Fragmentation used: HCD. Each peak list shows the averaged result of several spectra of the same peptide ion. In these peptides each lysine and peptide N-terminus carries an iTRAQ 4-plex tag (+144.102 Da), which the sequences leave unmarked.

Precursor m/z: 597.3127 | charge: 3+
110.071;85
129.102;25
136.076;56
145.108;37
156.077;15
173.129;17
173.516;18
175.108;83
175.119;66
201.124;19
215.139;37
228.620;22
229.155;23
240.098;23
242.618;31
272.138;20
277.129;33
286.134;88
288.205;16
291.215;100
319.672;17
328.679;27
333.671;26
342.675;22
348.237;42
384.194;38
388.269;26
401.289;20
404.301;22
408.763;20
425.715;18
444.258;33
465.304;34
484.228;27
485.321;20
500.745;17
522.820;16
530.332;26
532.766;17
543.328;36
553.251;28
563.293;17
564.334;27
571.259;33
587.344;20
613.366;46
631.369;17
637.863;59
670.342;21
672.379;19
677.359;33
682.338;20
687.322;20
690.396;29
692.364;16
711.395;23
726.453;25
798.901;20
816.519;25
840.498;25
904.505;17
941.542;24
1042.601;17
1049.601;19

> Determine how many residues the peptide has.
Number of residues: 14.

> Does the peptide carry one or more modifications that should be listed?
Yes, list oxidation on M10.

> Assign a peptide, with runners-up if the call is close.
1. DSHSLTTNIM(+15.99)EILR - 99%

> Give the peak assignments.
b4^2 at 286.134 | imm. H at 110.071 | y1 at 175.119 | y5-CH4SO at 613.366 | b6-H2O^2 at 384.194 | whole tag at 145.108 | b4-H2O^2 at 277.129 | y5 at 677.359 | b4 at 571.259 | b3^2 at 242.618 | b4-H2O at 553.251 | b3 at 484.228 | b5-H2O^2 at 333.671 | y4 at 530.332 | y7-CH4SO at 840.498 | y6-CH4SO at 726.453 | y8-CH4SO at 941.542 | b5^2 at 342.675 | y3 at 401.289 | y9-CH4SO at 1042.601 | b8^2 at 500.745 | y2 at 288.205

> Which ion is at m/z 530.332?
The peak at m/z 530.332 is the ion y4, which here means the last 4 residues (EILR), charge 1+.

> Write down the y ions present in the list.
y1, y2, y3, y4 and y5.